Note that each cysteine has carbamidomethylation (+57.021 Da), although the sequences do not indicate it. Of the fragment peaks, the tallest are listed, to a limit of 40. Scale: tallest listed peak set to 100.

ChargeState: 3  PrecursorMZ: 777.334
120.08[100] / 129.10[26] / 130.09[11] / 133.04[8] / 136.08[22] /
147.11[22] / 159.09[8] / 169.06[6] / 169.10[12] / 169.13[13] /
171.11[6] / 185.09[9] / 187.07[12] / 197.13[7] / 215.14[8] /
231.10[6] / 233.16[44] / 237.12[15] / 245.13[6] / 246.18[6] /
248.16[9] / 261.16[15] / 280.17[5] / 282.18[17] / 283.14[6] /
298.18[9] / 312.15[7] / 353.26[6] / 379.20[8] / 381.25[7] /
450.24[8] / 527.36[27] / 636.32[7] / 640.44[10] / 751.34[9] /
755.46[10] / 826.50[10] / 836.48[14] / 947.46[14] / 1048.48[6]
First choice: FLMEEGHYDTCPVDWAMTK (90%)
Chemical formula: C103H148N24O32S3
Matched intensity: 66%
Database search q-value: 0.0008
Stretches of unproven order: F1-L2, M3-C11, P12-V13
Identified fragments:
120.08[100] (immonium F) / 129.10[26] (y1-H2O) / 130.09[11] (y1-NH3) / 133.04[8] (immonium C(cam)) / 136.08[22] (immonium Y) /
147.11[22] (y1) / 159.09[8] (immonium W) / 169.06[6] (EG-H2O internal) / 169.10[12] (?) / 169.13[13] (PV-CO internal) /
171.11[6] (?) / 185.09[9] (?) / 187.07[12] (EG internal) / 197.13[7] (PV internal) / 215.14[8] (?) /
231.10[6] (?) / 233.16[44] (a2) / 237.12[15] (?) / 245.13[6] (LM internal) / 246.18[6] (?) /
248.16[9] (y2) / 261.16[15] (b2) / 280.17[5] (?) / 282.18[17] (?) / 283.14[6] (?) /
298.18[9] (?) / 312.15[7] (PVD internal) / 353.26[6] (?) / 379.20[8] (y3) / 381.25[7] (?) /
450.24[8] (y4) / 527.36[27] (?) / 636.32[7] (y5) / 640.44[10] (?) / 751.34[9] (y6) /
755.46[10] (?) / 826.50[10] (?) / 836.48[14] (?) / 947.46[14] (y8) / 1048.48[6] (?)

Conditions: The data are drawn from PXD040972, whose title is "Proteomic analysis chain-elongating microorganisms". Peptides were produced with trypsin as the protease. The measurements used Q Exactive as the mass spectrometer and HCD for fragmentation.